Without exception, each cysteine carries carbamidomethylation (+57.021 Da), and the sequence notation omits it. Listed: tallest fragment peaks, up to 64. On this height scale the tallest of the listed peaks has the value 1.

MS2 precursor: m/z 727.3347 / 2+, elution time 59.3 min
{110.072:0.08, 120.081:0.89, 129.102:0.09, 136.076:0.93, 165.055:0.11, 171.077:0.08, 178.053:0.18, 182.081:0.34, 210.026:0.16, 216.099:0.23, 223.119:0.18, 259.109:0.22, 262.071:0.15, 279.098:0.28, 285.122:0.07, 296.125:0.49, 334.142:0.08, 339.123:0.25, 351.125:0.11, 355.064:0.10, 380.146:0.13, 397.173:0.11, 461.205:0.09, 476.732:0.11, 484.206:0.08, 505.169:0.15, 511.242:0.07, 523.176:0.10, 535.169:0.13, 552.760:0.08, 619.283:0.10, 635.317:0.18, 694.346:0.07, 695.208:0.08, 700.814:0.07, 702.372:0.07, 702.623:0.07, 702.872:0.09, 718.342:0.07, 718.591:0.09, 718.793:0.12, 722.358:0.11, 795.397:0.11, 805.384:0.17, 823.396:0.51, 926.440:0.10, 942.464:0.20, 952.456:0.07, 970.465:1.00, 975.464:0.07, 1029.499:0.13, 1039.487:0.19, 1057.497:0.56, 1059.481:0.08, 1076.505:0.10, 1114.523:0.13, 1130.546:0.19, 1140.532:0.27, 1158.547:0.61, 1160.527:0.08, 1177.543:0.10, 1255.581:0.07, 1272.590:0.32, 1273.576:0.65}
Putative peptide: (ac)-SFTTRSTFSTNY (prob. 0.99)
Mods: acetylation on the N-terminus
Chemical formula: C64H92N16O23
Monoisotopic mass: 1452.6521 Da
Precursor error: +1.9 ppm
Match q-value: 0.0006
Assignments: 120.081 is imm F, 136.076 is imm Y, 182.081 is y1, 216.099 is int TN, 259.109 is b2-H2O, 279.098 is y2-NH3, 296.125 is y2, 380.146 is y3-NH3, 397.173 is y3, 461.205 is b4-H2O, 476.732 is b8-H2O^2, 484.206 is y4, 635.317 is b5, 795.397 is a7, 805.384 is b7-H2O, 823.396 is b7, 952.456 is b8-H2O, 970.465 is b8, 975.464 is y8, 1029.499 is a9, 1039.487 is b9-H2O, 1057.497 is b9, 1059.481 is y9-NH3, 1076.505 is y9, 1130.546 is a10, 1140.532 is b10-H2O, 1158.547 is b10, 1160.527 is y10-NH3, 1177.543 is y10, 1272.590 is b11

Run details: Sample source (organism): Homo sapiens. The sample: genotype: CPE knockout. These are peptides measured without any protease digest. For these measurements the instrument was Orbitrap Exploris 480.